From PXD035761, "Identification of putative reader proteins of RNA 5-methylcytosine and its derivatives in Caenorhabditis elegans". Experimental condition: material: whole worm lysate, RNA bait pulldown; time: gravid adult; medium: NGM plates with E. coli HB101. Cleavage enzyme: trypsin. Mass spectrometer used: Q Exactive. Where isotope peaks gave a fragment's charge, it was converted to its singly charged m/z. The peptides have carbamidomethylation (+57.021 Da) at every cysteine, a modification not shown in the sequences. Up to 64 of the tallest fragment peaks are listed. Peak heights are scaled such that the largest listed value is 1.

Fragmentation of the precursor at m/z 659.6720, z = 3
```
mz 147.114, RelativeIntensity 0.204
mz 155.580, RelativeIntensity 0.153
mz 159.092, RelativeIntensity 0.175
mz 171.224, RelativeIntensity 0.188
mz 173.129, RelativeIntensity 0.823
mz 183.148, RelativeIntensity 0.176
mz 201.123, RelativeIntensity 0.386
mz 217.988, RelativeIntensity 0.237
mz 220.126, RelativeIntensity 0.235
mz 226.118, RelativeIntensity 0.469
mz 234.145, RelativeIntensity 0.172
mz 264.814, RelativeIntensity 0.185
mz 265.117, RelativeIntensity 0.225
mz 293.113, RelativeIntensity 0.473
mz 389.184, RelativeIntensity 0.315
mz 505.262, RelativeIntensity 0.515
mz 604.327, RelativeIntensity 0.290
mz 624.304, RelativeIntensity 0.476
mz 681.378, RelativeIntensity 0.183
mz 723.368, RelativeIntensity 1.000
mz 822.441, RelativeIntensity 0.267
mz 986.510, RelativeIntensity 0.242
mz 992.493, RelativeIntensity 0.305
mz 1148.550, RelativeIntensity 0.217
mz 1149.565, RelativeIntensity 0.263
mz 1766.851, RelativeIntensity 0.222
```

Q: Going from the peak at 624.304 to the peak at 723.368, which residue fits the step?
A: The interval measures 99.064 and matches valine (V), residue mass 99.068.

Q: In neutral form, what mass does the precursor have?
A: The calculation (m/z − 1.00728) × 3 returns 1975.994 Da.

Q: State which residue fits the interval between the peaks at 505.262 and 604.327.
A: Measured gap 99.065 versus residue mass 99.068: a match to valine (V).

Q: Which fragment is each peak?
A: 147.114 [y1 +K]; 234.145 [y2 +S]; 624.304 [y5 +ENF]; 723.368 [y6 +V]; 822.441 [y7 +V]; 1148.550 [y9 +YY]; 293.113 [b2 +YE]; 505.262 [b4 +LV]; 604.327 [b5 +V]; 992.493 [b8 +PQY]; 265.117 [a2]; 226.118 [int PQ]; 389.184 [int PQY]

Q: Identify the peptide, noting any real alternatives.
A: YELVVPQYYVVENFSK [very high]

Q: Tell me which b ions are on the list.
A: b2, b4, b5 and b8.